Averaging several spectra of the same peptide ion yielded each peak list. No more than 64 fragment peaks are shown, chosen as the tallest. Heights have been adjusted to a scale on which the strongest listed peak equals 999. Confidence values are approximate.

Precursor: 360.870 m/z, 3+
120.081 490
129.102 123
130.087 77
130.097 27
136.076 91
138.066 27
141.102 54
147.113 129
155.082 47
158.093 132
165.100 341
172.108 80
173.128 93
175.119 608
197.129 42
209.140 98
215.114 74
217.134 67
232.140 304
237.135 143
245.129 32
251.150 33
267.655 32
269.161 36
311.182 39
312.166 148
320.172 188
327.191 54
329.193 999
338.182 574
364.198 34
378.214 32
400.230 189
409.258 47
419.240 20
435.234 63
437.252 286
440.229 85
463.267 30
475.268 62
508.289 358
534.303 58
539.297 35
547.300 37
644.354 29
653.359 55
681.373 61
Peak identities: 120.081 [imm. F] | 155.082 [PG internal] | 158.093 [y(1)-NH3] | 165.100 [y(3)++] | 173.128 [a(2)] | 175.119 [y(1)] | 197.129 [VP internal] | 209.140 [HV-CO internal] | 215.114 [y(2)-NH3] | 217.134 [PF-CO internal] | 232.140 [y(2)] | 237.135 [HV internal] | 245.129 [PF internal] | 251.150 [IH internal] | 267.655 [b(5)++] | 311.182 [y(3)-H2O] | 312.166 [y(3)-NH3] | 320.172 [b(3)-H2O] | 329.193 [y(3)] | 338.182 [b(3)] | 400.230 [y(4)] | 409.258 [a(4)] | 419.240 [b(4)-H2O] | 437.252 [b(4)] | 534.303 [b(5)] | 547.300 [y(5)] | 644.354 [y(6)] | 681.373 [b(6)]
Call: SIHVPFAPGR
Est. probability: 99%
Alternatives: none found
PTMs: none; Formula: C50H77N15O12; Theoretical neutral mass: 1079.5876 Da; Intensity explained: 78%; From protein: Catalase-peroxidase (katG, P13029); Protein positions: 547-556; Organism: Escherichia coli; Order not shown by the fragments: S1-H3

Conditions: This sample is of Escherichia coli origin. Method used for fragmentation: HCD.